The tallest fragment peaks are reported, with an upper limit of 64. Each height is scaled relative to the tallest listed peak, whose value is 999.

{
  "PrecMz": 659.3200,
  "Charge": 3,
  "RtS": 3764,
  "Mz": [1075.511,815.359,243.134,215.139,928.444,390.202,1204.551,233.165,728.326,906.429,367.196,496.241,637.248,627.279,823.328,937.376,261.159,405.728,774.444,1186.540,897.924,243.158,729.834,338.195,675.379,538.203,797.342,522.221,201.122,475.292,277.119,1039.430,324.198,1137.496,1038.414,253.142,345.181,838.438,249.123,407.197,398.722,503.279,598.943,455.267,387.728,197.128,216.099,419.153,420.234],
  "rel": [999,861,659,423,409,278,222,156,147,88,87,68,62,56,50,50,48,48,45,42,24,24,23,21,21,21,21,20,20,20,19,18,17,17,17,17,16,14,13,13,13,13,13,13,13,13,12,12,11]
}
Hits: {"(+42.01)-TNTDGKIEFISTMEGYK": "good", "TNTDGK(+42.01)IEFISTMEGYK": "speculative"}
Same sequence; the site is what is uncertain.
Modified residues: acetylation on the N-terminus
Chemical formula: C86H134N20O31S
Mass error: +6.9 ppm
Bonds covered: 8 of 16
Source protein: Gamma-glutamyl hydrolase (GGH, Q92820)
Identified fragments under the best match: internal IS = 201.122 | internal IE-CO = 215.139 | internal NT = 216.099 | internal FI-CO = 233.165 | internal IE = 243.134 | internal EF-CO = 249.123 | internal FI = 261.159 | internal EF = 277.119 | y(3) = 367.196 | internal IEF = 390.202 | y(4) = 496.241 | y(5) = 627.279 | y(6) = 728.326 | y(7)-H2O = 797.342 | y(7) = 815.359 | y(8) = 928.444 | y(9) = 1075.511 | y(10)-H2O = 1186.540 | y(10) = 1204.551

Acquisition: Organism of origin: Homo sapiens. Exosomes/extracellular vesicles isolated from AML blast culture supernatants; proteins digested and analysed by LC-MS/MS on a Q Exactive. Sample conditions: material: exosomes (extracellular vesicles) from AML blasts; clinical group: acute myeloid leukemia; method: LC-MS/MS, Q Exactive. Fragmentation type: HCD.